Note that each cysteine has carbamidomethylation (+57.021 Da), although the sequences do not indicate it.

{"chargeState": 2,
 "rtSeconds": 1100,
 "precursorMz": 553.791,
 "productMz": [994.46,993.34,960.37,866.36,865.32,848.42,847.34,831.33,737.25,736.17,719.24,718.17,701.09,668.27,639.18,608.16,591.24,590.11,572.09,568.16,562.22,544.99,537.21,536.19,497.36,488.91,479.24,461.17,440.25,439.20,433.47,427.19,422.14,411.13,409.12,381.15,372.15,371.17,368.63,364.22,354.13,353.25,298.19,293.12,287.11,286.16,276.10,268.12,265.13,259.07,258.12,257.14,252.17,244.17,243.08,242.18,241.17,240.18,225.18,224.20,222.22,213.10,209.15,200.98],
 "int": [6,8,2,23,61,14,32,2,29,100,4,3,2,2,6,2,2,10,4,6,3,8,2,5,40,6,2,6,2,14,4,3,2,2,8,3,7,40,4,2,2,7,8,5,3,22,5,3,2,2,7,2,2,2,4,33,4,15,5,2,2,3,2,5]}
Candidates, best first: {"IKEPAEYEK": 0.99}
Formula: C50H79N11O17
Organism: Bacillus subtilis
Residues whose order the peaks leave open: none
Peaks accounted for:
ion	m/z
y2	276.10
y3	439.20
y4	568.16
y5	639.18
y6	736.17
y6^2	368.63
y7	865.32
y8	993.34
y8^2	497.36
b2	242.18
b3	371.17
b6	668.27
b7	831.33
b8	960.37
y2-18	258.12
y6-18	718.17
y6-17	719.24
b2-18	224.20
b2-17	225.18
b3-18	353.25
b3 13C	372.15
y6 13C	737.25
y7 13C	866.36

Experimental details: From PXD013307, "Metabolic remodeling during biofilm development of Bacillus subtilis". The sample was taken from Bacillus subtilis subsp. subtilis NCIB 3610 = ATCC 6051 = DSM 10. Recorded for this sample: strain: NCIB 3610; material: pellicle biofilm cells; time: 32 h. Protease: trypsin. Spectra were acquired by HCD fragmentation. MS2 resolution: low (0.5 m/z tolerance).